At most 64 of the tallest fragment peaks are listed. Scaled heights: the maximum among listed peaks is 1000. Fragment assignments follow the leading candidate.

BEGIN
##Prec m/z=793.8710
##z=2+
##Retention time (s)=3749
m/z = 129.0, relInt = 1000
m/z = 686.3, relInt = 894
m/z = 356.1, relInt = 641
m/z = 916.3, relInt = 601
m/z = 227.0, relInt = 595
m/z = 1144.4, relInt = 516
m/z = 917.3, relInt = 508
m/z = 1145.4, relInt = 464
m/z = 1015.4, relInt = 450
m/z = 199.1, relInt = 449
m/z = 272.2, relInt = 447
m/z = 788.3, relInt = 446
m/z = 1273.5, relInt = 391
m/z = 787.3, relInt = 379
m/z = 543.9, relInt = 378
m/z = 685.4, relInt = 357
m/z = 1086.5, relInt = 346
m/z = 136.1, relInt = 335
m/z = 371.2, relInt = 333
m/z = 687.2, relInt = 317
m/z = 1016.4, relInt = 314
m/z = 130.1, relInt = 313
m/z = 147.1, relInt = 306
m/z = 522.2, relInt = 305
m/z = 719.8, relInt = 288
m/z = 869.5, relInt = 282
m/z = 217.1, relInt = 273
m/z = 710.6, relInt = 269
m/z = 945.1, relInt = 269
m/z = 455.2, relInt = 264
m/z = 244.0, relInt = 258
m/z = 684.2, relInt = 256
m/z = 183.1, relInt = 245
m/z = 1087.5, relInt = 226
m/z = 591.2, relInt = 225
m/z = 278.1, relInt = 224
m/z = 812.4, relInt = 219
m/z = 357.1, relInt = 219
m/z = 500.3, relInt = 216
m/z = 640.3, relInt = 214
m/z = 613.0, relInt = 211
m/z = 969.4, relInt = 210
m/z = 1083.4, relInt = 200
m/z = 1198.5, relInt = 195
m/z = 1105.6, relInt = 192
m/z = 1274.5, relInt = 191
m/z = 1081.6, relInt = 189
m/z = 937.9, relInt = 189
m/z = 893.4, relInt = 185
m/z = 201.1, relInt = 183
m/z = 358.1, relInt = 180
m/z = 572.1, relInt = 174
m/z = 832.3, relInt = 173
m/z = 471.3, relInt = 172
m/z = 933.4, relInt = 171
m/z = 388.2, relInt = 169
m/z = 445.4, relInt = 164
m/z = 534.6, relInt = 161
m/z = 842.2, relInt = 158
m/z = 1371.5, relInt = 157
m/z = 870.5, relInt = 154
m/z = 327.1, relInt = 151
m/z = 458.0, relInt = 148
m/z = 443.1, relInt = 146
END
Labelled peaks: y2+ (272.2) | y3+ (371.2) | y4+ (500.3) | y5+ (686.3) | y6+ (787.3) | y7+ (916.3) | y8+ (1015.4) | y9+ (1144.4) | y10+ (1273.5) | b2+ (217.1) | b4+ (443.1) | b5+ (572.1) | b10-H2O+ (1198.5) | y5+ isotope (687.2) | y8+ isotope (1016.4) | y9+ isotope (1145.4) | y10+ isotope (1274.5)
Best candidate: TDPEEVETWEVPR
Confidence: 99%
PTMs: none
Formula: C69H103N17O26
Precursor mass error: +0.9 ppm
Matched intensity: 33%
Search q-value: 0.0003
Observed mass: 1585.727 Da
Stretches of unproven order: T1-D2, P12-R13

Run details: In terms of species, the sample is from Xenopus laevis. Sample details: material: egg extract; extract: biotinylated H3.3 N-terminal tail peptide pull-down, streptavidin beads. Protease: trypsin. Fragment spectra were generated by HCD and measured on Orbitrap Fusion. Fragment m/z values are accurate only to about 0.5.